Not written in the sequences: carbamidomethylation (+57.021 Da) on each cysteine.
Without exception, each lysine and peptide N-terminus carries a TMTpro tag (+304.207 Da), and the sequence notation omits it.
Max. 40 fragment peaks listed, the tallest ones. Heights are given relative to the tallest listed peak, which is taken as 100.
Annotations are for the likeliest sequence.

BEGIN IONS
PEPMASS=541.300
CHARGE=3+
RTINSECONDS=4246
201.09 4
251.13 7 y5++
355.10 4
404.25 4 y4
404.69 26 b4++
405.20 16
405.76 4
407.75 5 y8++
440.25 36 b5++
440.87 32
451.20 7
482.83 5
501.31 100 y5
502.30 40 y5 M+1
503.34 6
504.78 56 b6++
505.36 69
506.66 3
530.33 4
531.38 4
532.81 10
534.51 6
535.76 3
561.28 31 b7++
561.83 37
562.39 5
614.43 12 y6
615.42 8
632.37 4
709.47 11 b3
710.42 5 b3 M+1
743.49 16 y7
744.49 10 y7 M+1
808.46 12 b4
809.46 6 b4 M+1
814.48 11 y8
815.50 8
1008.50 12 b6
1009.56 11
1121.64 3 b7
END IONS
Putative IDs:
* FQEVAELPASAR [0.99]
Modified residues: only the fixed ones; Matched intensity: 62%; Order not fixed by the main ion series: F1-E3, A9-R12

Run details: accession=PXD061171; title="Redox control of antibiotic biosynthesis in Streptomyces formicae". The biological material was derived from Streptomyces formicae. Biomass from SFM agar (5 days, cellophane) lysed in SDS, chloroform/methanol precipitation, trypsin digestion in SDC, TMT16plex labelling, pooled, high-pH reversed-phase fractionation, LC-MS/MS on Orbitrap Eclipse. The digestion used trypsin. Instrument: Orbitrap Eclipse (fragmentation by CID). Fragments were measured at unit resolution, so match them within 0.5 m/z.